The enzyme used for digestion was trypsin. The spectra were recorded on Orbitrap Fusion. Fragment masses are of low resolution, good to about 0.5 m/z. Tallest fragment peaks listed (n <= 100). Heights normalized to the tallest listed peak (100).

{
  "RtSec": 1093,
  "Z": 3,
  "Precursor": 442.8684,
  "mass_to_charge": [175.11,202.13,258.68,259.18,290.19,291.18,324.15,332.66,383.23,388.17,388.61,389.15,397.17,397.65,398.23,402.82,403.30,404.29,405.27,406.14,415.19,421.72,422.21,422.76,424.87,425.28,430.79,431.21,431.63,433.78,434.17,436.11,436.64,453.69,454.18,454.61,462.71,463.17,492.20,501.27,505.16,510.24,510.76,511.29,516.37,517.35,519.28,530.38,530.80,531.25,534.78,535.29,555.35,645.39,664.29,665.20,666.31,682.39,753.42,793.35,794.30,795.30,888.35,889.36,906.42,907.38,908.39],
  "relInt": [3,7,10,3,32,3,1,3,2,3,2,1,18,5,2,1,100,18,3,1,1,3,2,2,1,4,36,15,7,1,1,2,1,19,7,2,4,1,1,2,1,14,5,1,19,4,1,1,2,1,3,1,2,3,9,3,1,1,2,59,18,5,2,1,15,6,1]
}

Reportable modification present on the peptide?
Nope.

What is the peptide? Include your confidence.
EENHGDELLDR
Confidence: 0.99
Could also be: nothing close

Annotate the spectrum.
* 175.11 = y1
* 202.13 = y3++
* 258.68 = y4++
* 259.18 = b2
* 290.19 = y2
* 332.66 = b6-H2O++
* 397.17 = b7-H2O++
* 403.30 = y3
* 404.29 = y3 iso1
* 453.69 = b8-H2O++
* 462.71 = b8++
* 510.24 = b4
* 516.37 = y4
* 517.35 = y4 iso1
* 534.78 = y9++
* 645.39 = y5
* 664.29 = b6-H2O
* 665.20 = b6-H2O iso1
* 793.35 = b7-H2O
* 794.30 = b7-H2O iso1
* 906.42 = b8-H2O

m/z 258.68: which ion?
Peak m/z 258.68 -> y4++: the last 4 residues (LLDR), charge 2+.

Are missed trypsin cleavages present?
No missed cleavages.